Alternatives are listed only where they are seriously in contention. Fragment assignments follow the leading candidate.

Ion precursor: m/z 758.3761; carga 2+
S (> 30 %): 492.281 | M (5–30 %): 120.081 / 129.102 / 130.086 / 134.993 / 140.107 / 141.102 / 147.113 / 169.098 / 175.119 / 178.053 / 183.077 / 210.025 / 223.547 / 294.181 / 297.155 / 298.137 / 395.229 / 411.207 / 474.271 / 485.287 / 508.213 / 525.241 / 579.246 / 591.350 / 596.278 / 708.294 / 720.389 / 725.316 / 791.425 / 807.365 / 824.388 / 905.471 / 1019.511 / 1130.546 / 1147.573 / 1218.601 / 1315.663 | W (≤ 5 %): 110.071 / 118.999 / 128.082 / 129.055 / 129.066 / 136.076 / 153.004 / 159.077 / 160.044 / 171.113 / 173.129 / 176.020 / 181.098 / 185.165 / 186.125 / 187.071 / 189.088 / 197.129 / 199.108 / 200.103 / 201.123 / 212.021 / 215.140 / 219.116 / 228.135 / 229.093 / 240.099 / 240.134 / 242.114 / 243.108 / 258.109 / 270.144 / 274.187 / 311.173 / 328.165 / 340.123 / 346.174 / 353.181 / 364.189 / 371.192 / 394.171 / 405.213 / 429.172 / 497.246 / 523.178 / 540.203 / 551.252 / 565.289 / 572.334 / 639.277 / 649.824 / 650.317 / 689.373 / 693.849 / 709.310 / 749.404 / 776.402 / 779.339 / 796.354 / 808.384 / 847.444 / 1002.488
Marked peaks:
147.113 → y1
294.181 → y2
395.229 → y3
492.281 → y4
591.350 → y5
720.389 → y6
791.425 → y7
905.471 → y8
1019.511 → y9
1147.573 → y10
1218.601 → y11
1315.663 → y12
693.849 → y13++
298.137 → b3
725.316 → b7
796.354 → b8
129.102 → y1-H2O
130.086 → y1-NH3
474.271 → y4-H2O
1002.488 → y9-NH3
1130.546 → y10-NH3
565.289 → y10-H2O++
649.824 → y12-NH3++
183.077 → b2-H2O
708.294 → b7-NH3
779.339 → b8-NH3
270.144 → a3
141.102 → int(AP-CO)
169.098 → int(AP)
171.113 → int(PT-CO)
181.098 → int(PT-H2O)
197.129 → int(VP)
199.108 → int(PT)
200.103 → int(AQ)
229.093 → int(NN)
240.134 → int(APA)
243.108 → int(QN)
297.155 → int(PAQ)
328.165 → int(PTF-H2O)
346.174 → int(PTF)
429.172 → int(NNAE)
525.241 → int(PAQNN)
596.278 → int(PAQNNA)
120.081 → F immonium
Putative IDs:
- [Acetyl]-SAPAQNNAEVPTFK 99%
Modified residues: acetylation on the N-terminus
Elemental formula: C66H102N18O23
Monoisotopic mass: 1514.7365 Da
Explained intensity: 68%
Bond coverage: 13 of 13
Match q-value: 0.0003
Protein match: GTP-binding nuclear protein GSP2/CNR2 (GSP2, P32836)
Stretches of unproven order: none

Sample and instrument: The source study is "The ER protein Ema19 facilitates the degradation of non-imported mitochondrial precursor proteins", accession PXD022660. The study covers Chlamydomonas reinhardtii and Saccharomyces cerevisiae. Sample conditions: material: cell lysate; medium: full medium with 2% glucose; extract: GFP-Trap co-immunoprecipitation, on-bead tryptic digest. Protein cleavage by trypsin. Run on Q Exactive HF. Fragment m/z values are singly charged equivalents where a charge could be assigned, and as recorded otherwise.